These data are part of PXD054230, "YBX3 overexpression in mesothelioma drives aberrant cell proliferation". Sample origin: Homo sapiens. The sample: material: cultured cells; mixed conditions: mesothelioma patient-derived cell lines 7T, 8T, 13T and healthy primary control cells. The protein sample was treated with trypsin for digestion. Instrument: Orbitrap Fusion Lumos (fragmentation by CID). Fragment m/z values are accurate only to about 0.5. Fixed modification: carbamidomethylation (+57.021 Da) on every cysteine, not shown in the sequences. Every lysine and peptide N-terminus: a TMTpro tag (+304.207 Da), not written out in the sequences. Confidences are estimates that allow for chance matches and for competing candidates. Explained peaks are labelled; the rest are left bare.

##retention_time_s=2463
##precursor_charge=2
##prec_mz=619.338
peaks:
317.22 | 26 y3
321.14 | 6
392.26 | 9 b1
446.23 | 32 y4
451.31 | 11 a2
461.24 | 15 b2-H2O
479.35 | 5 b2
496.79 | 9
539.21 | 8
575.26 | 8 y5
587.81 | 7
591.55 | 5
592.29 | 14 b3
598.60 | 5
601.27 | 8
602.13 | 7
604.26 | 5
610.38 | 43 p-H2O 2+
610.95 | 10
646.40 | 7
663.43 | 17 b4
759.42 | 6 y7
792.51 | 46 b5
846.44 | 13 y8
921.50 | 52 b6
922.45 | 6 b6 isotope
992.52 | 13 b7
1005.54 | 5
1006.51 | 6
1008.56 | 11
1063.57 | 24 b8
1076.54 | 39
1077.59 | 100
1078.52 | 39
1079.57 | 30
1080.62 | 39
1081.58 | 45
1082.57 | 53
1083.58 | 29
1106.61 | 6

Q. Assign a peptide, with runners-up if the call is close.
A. SSLAEEAAR, 99%

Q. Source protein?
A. Large ribosomal subunit protein uL4m (MRPL4, Q9BYD3), residues 22 to 30.